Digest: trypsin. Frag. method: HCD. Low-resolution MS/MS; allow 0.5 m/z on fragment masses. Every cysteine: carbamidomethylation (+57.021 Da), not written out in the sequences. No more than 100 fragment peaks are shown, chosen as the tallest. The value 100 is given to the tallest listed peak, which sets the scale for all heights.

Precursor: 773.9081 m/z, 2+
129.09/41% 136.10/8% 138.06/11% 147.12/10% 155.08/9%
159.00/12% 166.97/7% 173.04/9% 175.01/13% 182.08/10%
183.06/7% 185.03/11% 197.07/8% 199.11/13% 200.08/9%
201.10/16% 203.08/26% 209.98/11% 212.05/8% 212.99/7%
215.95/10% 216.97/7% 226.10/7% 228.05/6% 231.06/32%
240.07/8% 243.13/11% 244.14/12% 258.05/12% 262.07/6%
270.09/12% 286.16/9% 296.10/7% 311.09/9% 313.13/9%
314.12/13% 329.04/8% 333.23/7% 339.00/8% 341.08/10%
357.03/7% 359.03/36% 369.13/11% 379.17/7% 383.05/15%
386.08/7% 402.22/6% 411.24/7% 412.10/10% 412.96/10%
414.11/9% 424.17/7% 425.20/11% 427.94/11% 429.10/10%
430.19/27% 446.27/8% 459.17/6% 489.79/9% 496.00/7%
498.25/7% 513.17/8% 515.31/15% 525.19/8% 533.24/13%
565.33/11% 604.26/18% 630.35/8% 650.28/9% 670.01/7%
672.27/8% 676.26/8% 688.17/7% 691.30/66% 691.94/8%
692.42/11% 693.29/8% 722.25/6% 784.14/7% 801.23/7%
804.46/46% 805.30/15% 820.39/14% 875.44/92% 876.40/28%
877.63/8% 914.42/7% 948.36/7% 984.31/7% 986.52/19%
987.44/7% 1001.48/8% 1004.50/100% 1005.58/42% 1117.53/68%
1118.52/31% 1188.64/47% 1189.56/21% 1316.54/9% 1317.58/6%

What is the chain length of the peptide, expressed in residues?
Residue count: 15.

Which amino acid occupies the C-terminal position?
Arginine [R].

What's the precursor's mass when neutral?
1545.802 Da, obtained as 2 × (m/z − 1.00728).

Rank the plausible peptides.
TEQALEALSASLGTR - 99%

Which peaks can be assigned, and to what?
1004.50: y10, 875.44: y9, 1117.53: y11, 691.30: y7, 1188.64: y12, 804.46: y8, 1005.58: y10 13C, 359.03: b3, 231.06: b2, 1118.52: y11 13C, 876.40: y9 13C, 430.19: b4, 203.08: a2, 1189.56: y12 13C, 986.52: y10-H2O, 604.26: y6, 805.30: y8 13C, 515.31: a5 or y5-H2O, 175.01: y1, 533.24: y5, 341.08: b3-H2O, 412.10: b4-H2O, 1316.54: y13, 446.27: y4, 672.27: b6, 525.19: b5-H2O, 333.23: y3, 402.22: a4, 1317.58: y13 13C

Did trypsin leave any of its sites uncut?
No missed cleavages.

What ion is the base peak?
The m/z 1004.50 peak is y10, meaning the last 10 residues (EALSASLGTR), charge 1+.

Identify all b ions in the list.
b2, b3, b4 and b6.

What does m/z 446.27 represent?
You are looking at y4 at m/z 446.27, which corresponds to the last 4 residues (LGTR), charge 1+.